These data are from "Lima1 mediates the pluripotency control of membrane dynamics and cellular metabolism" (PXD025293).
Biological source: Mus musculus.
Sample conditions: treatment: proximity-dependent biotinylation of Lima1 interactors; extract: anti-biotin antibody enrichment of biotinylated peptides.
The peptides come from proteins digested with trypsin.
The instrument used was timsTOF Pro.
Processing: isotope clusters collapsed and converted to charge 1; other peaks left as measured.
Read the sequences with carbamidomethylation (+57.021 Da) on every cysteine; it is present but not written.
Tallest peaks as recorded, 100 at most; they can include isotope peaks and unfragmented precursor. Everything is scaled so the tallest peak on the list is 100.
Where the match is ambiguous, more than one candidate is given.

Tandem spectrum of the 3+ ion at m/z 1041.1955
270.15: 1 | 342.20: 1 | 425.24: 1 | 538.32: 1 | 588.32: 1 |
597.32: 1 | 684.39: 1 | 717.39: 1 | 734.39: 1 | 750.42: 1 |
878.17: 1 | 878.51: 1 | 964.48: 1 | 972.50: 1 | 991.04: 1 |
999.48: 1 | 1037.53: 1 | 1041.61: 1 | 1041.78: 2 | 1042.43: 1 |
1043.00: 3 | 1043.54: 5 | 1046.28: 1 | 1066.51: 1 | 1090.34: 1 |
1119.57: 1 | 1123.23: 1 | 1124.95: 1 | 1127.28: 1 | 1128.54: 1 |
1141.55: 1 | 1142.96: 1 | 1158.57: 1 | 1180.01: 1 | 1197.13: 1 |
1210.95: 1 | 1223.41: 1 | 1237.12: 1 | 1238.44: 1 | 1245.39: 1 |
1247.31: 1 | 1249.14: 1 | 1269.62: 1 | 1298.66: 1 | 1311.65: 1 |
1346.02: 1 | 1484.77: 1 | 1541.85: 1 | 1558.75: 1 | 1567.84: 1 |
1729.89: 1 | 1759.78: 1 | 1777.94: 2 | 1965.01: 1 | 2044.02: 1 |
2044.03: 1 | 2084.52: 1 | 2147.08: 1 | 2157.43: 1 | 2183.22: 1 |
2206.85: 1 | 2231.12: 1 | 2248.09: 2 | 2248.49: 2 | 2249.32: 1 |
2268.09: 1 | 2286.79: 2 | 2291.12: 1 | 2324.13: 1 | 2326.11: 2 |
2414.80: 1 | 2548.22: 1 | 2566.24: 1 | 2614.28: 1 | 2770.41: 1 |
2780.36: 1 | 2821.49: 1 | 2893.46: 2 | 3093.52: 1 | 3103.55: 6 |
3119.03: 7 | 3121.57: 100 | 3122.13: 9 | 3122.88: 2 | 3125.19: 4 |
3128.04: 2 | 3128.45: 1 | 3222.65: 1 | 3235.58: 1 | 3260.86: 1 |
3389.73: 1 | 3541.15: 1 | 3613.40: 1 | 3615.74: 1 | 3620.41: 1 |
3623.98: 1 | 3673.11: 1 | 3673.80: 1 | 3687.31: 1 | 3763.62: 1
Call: EVLTLQLGHFAGFVGAHWWNQQDAALGR (0.60)
Precursor neutral mass: 3120.565 Da
Peak assignments:
972.50 y9
1158.57 y10
2268.09 y20
2566.24 y23
2780.36 y25
2893.46 y26
342.20 b3
684.39 b6
1777.94 b17
1141.55 y10-NH3
2548.22 y23-H2O
425.24 b4-H2O
538.32 b5-H2O
3121.57 p